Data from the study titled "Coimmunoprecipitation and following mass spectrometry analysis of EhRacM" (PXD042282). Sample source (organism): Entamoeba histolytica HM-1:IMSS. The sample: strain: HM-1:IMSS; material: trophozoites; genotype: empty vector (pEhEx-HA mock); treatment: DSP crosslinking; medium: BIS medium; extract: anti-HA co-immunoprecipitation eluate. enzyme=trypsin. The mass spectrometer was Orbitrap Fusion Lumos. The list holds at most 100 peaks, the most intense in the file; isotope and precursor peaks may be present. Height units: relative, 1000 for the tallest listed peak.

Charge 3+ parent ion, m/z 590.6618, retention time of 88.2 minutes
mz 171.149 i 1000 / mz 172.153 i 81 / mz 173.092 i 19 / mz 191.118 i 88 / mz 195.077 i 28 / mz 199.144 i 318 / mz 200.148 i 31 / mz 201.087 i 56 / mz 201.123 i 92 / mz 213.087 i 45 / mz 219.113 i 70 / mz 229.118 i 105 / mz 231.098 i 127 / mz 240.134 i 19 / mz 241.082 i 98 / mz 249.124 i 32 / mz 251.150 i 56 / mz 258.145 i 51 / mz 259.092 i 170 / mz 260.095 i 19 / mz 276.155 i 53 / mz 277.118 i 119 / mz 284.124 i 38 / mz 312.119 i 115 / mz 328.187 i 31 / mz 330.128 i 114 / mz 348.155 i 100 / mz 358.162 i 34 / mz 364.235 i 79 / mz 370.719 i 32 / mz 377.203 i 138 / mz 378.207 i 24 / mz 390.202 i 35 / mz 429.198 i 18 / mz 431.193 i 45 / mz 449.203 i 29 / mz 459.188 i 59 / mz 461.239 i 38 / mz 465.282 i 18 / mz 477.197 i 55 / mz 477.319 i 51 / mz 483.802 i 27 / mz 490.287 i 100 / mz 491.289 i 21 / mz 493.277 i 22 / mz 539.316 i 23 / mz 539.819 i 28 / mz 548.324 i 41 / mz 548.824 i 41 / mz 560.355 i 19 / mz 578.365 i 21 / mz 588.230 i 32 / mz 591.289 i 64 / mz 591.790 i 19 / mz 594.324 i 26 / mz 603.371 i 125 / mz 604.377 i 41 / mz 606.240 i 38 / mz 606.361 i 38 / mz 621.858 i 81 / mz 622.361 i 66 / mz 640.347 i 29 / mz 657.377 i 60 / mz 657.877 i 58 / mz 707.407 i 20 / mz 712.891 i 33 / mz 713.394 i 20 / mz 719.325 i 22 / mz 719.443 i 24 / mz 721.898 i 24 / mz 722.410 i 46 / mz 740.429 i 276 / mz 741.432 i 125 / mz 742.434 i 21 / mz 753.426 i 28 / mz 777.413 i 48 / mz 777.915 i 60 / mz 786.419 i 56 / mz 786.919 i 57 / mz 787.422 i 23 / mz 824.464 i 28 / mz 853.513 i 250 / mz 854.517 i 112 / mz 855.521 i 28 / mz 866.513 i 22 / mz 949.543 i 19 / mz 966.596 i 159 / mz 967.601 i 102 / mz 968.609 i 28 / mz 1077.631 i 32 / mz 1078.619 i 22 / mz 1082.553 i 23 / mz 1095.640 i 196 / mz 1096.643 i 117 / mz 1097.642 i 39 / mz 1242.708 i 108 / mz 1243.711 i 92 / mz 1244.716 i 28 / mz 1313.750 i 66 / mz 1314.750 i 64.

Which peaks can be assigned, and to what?
- 276.155: y2+
- 377.203: y3+
- 490.287: y4+
- 603.371: y5+
- 740.429: y6+
- 370.719: y6++
- 853.513: y7+
- 966.596: y8+
- 483.802: y8++
- 1095.640: y9+
- 548.324: y9++
- 1242.708: y10+
- 621.858: y10++
- 1313.750: y11+
- 657.377: y11++
- 721.898: y12++
- 786.419: y13++
- 199.144: b2+
- 328.187: b3+
- 258.145: y2-H2O+
- 1077.631: y9-H2O+
- 1078.619: y9-NH3+
- 539.316: y9-H2O++
- 712.891: y12-H2O++
- 777.413: y13-H2O++
- 171.149: a2+
- 173.092: int EA-CO
- 191.118: int AF-CO
- 201.087: int EA
- 201.123: int VE-CO
- 213.087: int TE-H2O
- 219.113: int AF
- 229.118: int VE
- 231.098: int TE
- 241.082: int EE-H2O
- 249.124: int FE-CO
- 251.150: int IH
- 259.092: int EE
- 277.118: int FE
- 312.119: int EEA-H2O
- 330.128: int EEA
- 348.155: int EAF
- 358.162: int VEE
- 364.235: int IIH
- 390.202: int FEI
- 429.198: int VEEA
- 461.239: int AFEI
- 465.282: int HLLT
- 477.197: int EEAF
- 477.319: int IIHL
- 493.277: int EIIH
- 172.153: a2+ iso1
- 200.148: b2+ iso1
- 260.095: int EE iso1
- 378.207: y3+ iso1
- 491.289: y4+ iso1
- 539.819: y9-H2O++ iso1
- 548.824: y9++ iso1
- 604.377: y5+ iso1
- 622.361: y10++ iso1
- 657.877: y11++ iso1
- 713.394: y12-H2O++ iso1
- 741.432: y6+ iso1
- 742.434: y6+ iso2
- 777.915: y13-H2O++ iso1
- 786.919: y13++ iso1
- 787.422: y13++ iso2
- 854.517: y7+ iso1
- 855.521: y7+ iso2
- 967.601: y8+ iso1
- 968.609: y8+ iso2
- 1096.643: y9+ iso1
- 1097.642: y9+ iso2
- 1243.711: y10+ iso1
- 1244.716: y10+ iso2
- 1314.750: y11+ iso1

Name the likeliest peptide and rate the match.
VVEEAFEIIHLLTEK - 0.99